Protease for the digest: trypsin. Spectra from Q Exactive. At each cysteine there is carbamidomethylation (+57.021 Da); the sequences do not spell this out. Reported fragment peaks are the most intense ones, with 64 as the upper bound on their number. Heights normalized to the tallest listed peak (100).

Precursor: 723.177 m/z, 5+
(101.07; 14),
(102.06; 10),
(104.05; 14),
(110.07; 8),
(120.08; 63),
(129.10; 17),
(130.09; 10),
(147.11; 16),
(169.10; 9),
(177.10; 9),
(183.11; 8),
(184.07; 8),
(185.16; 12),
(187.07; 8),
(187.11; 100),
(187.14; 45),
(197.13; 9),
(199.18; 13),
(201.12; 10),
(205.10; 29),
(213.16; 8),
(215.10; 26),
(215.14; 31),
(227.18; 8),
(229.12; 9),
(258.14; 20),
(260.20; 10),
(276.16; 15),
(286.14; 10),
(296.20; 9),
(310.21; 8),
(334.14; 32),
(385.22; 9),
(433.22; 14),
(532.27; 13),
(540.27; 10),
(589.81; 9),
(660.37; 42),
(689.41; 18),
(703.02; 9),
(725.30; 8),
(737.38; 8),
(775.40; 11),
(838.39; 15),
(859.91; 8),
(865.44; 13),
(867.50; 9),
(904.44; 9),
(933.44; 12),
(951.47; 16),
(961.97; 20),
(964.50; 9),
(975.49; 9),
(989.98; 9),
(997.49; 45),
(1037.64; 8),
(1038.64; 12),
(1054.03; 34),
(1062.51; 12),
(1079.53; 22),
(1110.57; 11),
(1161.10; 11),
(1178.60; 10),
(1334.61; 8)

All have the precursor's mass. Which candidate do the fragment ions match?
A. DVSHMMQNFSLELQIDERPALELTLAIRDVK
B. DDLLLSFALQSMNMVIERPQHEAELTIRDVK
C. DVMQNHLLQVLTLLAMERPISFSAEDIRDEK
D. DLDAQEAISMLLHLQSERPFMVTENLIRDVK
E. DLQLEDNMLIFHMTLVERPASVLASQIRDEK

Final answer: C, DVMQNHLLQVLTLLAMERPISFSAEDIRDEK. Totals of matched b and y ions: 3 for A, 1 for B, 20 for C, 2 for D and 4 for E.

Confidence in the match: 99%
Ions assigned: 101.07 immonium Q; 102.06 immonium E; 104.05 immonium M; 110.07 immonium H; 120.08 immonium F; 129.10 y1-H2O; 130.09 y1-NH3; 147.11 y1; 183.11 int. IS-H2O; 185.16 int. VL-CO; 187.11 a2; 187.14 int. LT-CO; 197.13 int. LT-H2O; 199.18 int. LL-CO; 201.12 int. IS; 213.16 int. VL; 215.10 b2; 215.14 int. LT; 227.18 int. LL; 229.12 int. DI; 258.14 y2-H2O; 276.16 y2; 385.22 int. DIR; 540.27 b9++; 589.81 b10++; 660.37 y5; 703.02 y18+++; 725.30 b6; 775.40 y6; 838.39 b7; 904.44 y7; 951.47 b8; 961.97 y16++; 997.49 y17++; 1054.03 y18++; 1062.51 y9; 1079.53 b9; 1110.57 y19++; 1161.10 y20++; 1178.60 b10